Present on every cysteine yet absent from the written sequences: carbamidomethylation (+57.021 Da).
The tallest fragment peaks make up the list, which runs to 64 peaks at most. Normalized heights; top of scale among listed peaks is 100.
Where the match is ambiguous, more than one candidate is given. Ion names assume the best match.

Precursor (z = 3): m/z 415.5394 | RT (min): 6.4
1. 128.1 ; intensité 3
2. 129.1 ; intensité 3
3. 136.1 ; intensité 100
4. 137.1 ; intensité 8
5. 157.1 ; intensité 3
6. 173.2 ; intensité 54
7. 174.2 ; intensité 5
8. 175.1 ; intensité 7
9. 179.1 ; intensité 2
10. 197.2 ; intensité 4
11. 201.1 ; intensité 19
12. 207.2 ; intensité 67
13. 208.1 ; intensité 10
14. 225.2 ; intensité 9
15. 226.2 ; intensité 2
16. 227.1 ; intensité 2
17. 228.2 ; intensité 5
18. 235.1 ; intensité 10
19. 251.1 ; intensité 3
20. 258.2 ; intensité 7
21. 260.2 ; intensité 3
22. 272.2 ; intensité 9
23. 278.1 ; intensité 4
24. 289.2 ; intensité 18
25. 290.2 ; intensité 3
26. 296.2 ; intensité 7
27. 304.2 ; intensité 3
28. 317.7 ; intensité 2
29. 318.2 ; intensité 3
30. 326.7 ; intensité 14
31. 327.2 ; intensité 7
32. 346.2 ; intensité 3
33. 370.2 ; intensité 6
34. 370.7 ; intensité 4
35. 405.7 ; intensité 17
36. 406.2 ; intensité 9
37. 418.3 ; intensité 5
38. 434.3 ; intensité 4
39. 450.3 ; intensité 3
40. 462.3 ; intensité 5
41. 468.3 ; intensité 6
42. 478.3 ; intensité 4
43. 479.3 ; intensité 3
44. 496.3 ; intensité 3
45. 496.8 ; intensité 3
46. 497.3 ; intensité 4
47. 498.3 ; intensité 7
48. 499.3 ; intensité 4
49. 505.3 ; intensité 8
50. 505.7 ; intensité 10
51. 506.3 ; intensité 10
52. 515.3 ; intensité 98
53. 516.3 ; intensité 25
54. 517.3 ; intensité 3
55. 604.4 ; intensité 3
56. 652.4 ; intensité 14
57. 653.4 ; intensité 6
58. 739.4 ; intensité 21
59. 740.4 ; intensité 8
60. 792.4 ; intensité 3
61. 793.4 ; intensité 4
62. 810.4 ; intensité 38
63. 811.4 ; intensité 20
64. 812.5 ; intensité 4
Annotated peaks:
| m/z | ion |
|---|---|
| 175.1 | y1 +R |
| 289.2 | y2 +N |
| 418.3 | y3 +E |
| 515.3 | y4 +P |
| 652.4 | y5 +H |
| 326.7 | y5^2 |
| 739.4 | y6 +S |
| 370.2 | y6^2 |
| 810.4 | y7 +A |
| 405.7 | y7^2 |
| 462.3 | y8^2 +I |
| 505.7 | y9^2 +S |
| 235.1 | b2 +AY |
| 506.3 | b5 +SIA |
| 157.1 | y1-18 |
| 272.2 | y2-17 |
| 498.3 | y4-17 |
| 304.2 | b3-18 |
| 207.2 | a2 |
| 136.1 | immonium Y |
| 516.3 | y4 iso1 |
| 653.4 | y5 iso1 |
| 740.4 | y6 iso1 |
| 811.4 | y7 iso1 |
Best match: AYSIASHPENR (confidence 0.99)
Elemental formula: C53H81N17O18
Theoretical neutral mass: 1243.5945 Da
Mass error: +1.5 ppm
Backbone bonds with an ion: 9 of 10
Protein: ferredoxin--NADP(+) reductase (Nmar_0253, A9A321)
Order taken from the database: A1-Y2

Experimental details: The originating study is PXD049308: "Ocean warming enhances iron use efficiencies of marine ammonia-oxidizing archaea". The sample derives from Nitrosopumilus maritimus SCM1. Sample details: strain: SCM1; material: whole cells; medium: trace metal clean medium with 1 mM ammonia. Cleaved with trypsin. Instrument used: Orbitrap Fusion. MS2 resolution: low (0.5 m/z tolerance).